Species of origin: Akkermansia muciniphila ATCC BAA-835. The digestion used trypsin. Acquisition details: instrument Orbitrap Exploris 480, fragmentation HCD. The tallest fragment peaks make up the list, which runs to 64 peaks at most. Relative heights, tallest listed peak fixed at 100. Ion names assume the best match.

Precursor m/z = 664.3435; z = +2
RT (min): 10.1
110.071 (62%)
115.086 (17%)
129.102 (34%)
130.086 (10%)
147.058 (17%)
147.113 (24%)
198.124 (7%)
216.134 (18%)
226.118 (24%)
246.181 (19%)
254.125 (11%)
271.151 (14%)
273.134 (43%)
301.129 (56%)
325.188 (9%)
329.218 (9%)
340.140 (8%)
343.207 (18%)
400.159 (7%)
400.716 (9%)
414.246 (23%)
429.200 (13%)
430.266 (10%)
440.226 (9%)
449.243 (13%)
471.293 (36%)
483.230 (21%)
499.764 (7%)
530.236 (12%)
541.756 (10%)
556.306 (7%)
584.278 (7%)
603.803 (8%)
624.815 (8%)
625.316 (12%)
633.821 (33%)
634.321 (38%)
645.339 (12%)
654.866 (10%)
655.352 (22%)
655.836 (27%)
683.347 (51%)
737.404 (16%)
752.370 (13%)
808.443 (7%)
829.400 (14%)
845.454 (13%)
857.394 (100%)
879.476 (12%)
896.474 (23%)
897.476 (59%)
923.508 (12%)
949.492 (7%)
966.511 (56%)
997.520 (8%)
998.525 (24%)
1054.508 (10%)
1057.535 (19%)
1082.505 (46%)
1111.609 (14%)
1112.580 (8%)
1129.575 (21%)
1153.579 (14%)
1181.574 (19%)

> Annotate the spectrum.
147.113 [y1]; 246.181 [y2]; 471.293 [y4]; 645.339 [y5]; 845.454 [y7]; 1057.535 [y9]; 271.151 [b2]; 483.230 [b4]; 584.278 [b5]; 683.347 [b6]; 857.394 [b7]; 429.200 [b7^2]; 1082.505 [b9]; 541.756 [b9^2]; 1181.574 [b10]; 129.102 [y1-18]; 130.086 [y1-17]; 254.125 [b2-17]; 655.352 [a6]; 829.400 [a7]; 1054.508 [a9]; 1153.579 [a10]; 655.836 [precursor-17^2]; 325.188 [internal-PQV]

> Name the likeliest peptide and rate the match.
1. NRPDTVC[+71.0371]PQVK (0.90)

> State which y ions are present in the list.
y1, y2, y4, y5, y7 and y9.